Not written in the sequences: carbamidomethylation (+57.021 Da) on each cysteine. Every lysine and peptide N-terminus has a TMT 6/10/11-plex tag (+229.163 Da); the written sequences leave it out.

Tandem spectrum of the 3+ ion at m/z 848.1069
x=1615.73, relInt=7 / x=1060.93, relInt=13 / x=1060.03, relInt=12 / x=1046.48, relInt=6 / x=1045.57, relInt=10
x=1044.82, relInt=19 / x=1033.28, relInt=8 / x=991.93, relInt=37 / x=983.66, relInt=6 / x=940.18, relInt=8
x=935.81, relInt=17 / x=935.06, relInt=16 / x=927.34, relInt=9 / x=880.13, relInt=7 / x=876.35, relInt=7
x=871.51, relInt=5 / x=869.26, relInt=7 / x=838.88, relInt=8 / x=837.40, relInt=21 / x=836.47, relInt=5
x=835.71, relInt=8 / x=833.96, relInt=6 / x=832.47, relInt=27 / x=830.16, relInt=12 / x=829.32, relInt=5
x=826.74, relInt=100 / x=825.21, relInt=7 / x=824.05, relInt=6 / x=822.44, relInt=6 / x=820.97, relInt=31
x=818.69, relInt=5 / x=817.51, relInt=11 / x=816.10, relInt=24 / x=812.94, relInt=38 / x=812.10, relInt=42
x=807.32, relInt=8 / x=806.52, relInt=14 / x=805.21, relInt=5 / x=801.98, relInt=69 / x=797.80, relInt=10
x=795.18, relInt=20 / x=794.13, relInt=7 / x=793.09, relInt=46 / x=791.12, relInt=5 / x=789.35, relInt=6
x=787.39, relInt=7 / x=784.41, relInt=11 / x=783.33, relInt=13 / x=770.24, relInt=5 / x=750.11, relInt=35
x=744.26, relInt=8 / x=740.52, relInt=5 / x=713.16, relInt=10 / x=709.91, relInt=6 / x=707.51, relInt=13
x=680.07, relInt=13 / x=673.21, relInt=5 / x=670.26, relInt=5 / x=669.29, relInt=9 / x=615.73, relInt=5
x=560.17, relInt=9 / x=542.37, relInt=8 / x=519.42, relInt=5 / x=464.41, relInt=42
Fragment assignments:
560.17  y4
673.21  y5 +I
869.26  y7 +PV
1615.73  y14
464.41  b4(2+)
542.37  b6(2+) +GV
680.07  b8(2+) +FQ
801.98  b10(2+) +ED
837.40  b11(2+) +A
935.81  b13(2+) +PV
991.93  b14(2+) +I
1060.93  b15(2+) +H
707.51  b15(3+)
750.11  b16(3+) +Q
519.42  y9-18(2+)
744.26  b9(2+) or b16-18(3+)
793.09  b10-18(2+) or b17(3+)
927.34  b4 or b13-17(2+)
Possible sequences:
1. QKPDGVFQEDAPVIHQEM(+15.99)	0.99
Precursor mass error: +1.9 ppm; Bonds covered: 9 of 17; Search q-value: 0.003; Source protein: Complement C3 (C3, P01024); Residues: 1112-1129; Taxon: Homo sapiens; Neutral mass: 2541.299 Da; Specificity: one end was not made by the enzyme

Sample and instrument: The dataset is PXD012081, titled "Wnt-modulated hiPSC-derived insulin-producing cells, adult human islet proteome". Organism of origin: Homo sapiens. The digest was prepared with trypsin. Precursors were fragmented using CID; instrument: Orbitrap Fusion. Fragment tolerance: 0.5 m/z.